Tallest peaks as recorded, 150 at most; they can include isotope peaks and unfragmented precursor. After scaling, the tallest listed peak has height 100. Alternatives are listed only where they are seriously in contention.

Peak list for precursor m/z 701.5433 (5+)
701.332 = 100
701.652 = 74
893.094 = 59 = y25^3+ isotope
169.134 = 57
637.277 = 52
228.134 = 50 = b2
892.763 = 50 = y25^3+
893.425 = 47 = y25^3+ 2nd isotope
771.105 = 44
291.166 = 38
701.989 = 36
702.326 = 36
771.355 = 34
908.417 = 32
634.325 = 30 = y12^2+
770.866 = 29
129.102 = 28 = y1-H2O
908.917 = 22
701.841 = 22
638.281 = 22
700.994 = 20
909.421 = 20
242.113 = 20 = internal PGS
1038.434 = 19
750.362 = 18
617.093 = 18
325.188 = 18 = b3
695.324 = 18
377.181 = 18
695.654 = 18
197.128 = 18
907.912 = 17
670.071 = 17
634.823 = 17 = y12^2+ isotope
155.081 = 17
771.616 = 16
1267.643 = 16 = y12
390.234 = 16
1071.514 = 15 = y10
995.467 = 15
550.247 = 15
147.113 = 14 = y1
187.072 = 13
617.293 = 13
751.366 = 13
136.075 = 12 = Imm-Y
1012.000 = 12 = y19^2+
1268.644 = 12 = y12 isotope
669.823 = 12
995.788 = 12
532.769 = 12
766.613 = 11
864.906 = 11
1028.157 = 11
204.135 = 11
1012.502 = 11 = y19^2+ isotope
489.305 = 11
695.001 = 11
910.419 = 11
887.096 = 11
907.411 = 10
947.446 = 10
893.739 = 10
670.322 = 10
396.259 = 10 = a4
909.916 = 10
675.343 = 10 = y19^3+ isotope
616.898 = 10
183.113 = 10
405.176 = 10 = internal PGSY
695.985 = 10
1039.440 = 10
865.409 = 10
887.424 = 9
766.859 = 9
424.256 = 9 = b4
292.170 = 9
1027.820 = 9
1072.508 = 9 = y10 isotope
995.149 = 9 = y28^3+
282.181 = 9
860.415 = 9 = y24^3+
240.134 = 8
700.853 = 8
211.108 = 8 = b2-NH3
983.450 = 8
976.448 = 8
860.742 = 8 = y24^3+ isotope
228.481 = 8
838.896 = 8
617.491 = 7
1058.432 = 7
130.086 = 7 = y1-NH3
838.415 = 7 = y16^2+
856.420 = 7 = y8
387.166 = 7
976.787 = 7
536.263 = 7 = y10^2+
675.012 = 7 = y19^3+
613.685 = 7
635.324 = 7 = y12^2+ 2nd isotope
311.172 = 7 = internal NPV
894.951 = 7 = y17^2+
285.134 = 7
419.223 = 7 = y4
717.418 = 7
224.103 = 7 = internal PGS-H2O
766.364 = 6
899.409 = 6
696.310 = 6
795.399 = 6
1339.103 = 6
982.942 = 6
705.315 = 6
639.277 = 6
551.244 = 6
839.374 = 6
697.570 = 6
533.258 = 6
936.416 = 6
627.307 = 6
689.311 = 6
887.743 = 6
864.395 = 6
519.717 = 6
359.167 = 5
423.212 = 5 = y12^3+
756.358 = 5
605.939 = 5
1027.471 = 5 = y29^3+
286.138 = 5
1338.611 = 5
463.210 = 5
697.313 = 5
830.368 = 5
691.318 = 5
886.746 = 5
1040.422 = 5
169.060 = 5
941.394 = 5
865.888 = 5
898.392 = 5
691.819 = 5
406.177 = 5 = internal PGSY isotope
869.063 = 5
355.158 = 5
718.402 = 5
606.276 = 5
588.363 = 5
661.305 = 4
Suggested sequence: LNPVPGSYPTQSCHPHLSPSHPVSQTQHASGQK - strong, 90%
Formula: C151H231N47O48S
Precursor error: +0.0 ppm
Explained intensity: 28%
Backbone bonds with an ion: 14 of 32
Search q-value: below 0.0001
Organism: Homo sapiens

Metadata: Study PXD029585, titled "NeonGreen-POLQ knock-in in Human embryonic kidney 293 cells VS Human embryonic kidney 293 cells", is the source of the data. This one is from Homo sapiens. Conditions of this sample: strain: HEK-293T; material: nuclear extract; extract: mNeonGreen-Trap immunoprecipitation. Protease: trypsin. Mass spectrometer: Orbitrap Exploris 480. Fragmentation method: HCD.